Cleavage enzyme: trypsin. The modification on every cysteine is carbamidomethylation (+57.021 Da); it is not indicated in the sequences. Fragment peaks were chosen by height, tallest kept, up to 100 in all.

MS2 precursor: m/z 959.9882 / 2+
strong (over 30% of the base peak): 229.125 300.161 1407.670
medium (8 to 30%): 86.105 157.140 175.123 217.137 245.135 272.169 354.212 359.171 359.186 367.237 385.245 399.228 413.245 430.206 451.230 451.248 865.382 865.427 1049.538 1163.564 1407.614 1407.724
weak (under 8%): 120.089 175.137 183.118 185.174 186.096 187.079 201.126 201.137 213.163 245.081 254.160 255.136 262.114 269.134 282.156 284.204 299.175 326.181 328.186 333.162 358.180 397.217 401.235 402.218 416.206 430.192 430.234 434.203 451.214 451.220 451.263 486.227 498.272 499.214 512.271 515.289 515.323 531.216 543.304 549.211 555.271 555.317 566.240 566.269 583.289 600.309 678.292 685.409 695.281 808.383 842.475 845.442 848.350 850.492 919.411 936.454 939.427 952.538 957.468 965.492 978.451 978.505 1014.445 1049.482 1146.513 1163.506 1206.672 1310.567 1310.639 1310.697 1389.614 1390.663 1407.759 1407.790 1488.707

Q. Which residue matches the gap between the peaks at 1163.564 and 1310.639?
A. Peak-to-peak difference 147.075; matches phenylalanine (F), residue mass 147.068.

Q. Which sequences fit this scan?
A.
  IDAIVPFNALGLEDFER	99%

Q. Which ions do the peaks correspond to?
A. y12 at 1407.670, y3 at 451.230, internal PFN at 359.171, a4 at 385.245, internal PFNA at 430.206, y10 at 1163.564, y9 at 1049.538, b4 at 413.245, a2 at 201.126, y8 at 978.505, y3-NH3 at 434.203, y11 at 1310.639, y12-NH3 at 1390.663, y6 at 808.383, b12-H2O at 1206.672

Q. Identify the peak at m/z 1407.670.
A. For m/z 1407.670, the assignment is y12: the last 12 residues (PFNALGLEDFER), charge 1+.